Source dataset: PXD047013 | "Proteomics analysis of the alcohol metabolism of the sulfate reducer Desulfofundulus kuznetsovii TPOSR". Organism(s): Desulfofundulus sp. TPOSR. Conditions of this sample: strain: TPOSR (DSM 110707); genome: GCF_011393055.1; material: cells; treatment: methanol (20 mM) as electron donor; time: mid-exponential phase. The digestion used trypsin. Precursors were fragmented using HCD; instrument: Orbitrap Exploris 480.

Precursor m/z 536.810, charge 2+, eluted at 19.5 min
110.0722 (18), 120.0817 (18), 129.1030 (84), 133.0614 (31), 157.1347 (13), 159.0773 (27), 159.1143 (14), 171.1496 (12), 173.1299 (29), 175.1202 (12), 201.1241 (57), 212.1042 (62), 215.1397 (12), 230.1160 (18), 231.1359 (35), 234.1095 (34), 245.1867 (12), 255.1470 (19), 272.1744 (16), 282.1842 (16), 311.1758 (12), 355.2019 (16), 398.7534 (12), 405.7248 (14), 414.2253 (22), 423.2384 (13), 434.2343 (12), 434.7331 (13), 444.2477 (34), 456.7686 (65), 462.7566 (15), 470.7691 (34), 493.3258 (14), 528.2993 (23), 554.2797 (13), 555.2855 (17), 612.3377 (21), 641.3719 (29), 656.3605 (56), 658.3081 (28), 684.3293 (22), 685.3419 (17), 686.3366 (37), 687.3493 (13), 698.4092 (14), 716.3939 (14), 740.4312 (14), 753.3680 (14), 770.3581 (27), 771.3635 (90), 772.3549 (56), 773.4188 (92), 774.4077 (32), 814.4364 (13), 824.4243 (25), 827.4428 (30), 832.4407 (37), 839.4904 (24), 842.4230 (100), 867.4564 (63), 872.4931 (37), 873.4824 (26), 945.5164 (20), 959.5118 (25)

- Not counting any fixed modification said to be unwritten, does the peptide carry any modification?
  No modification to report.

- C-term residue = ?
  Residue: glycine (G).

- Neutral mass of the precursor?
  Applying (m/z − 1.00728) × 2 yields 1071.605 Da.

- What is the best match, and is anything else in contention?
  LSVGGKSPLTGG (very high, 99%)

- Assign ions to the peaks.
    133.0614 y2
  173.1299 a2
  201.1241 b2
  234.1095 y3
  282.1842 b3-H2O
  355.2019 b8-NH3++
  444.2477 y5
  528.2993 parent-NH3++
  612.3377 b7-NH3
  641.3719 y7-H2O
  716.3939 y8
  773.4188 y9
  839.4904 b9
  872.4931 y10
  959.5118 y11

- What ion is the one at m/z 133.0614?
  The signal at m/z 133.0614 corresponds to y2, namely the last 2 residues (GG), charge 1+.

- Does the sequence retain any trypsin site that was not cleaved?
  Count: 1. Location: after K6.